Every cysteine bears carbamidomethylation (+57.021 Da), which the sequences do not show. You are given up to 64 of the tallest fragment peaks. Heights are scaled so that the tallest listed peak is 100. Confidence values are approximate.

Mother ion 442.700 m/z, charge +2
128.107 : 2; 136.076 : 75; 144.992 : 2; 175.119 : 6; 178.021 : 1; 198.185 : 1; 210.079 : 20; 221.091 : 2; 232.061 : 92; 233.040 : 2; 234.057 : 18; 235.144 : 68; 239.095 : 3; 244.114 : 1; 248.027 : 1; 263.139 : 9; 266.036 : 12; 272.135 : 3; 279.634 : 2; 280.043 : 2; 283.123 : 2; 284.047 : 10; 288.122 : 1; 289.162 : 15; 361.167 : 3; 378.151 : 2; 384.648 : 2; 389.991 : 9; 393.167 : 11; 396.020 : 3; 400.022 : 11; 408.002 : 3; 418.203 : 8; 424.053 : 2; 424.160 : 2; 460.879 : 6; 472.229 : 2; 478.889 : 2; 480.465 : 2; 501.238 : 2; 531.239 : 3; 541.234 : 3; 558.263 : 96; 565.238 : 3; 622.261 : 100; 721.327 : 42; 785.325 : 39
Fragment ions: y1 +R at 175.119, y2 +N at 289.162, y3 +E at 418.203, y4 +M[Oxidation] at 565.238, y4^2+ at 283.123, y5 +G at 622.261, y6 +Y at 785.325, y6^2+ at 393.167, b2 +VY at 263.139, y2-NH3 at 272.135, y4-CH4SO at 501.238, y5-CH4SO at 558.263, y6-CH4SO at 721.327, y6-CH4SO^2+ at 361.167, y6-NH3^2+ at 384.648, a2 at 235.144, internal YG at 221.091, Imm-Y at 136.076
Interpretation: VYGM[Oxidation]ENR (confidence 0.99)
Modifications: oxidation on M4
Theoretical neutral mass: 883.3858 Da
Matched intensity: 69%
Cleavages seen: 6 of 6
Observed mass: 883.385 Da
Order not fixed by the main ion series: none

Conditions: Derived from Homo sapiens. Cleavage enzyme: trypsin. Tandem mass spectra were obtained by HCD.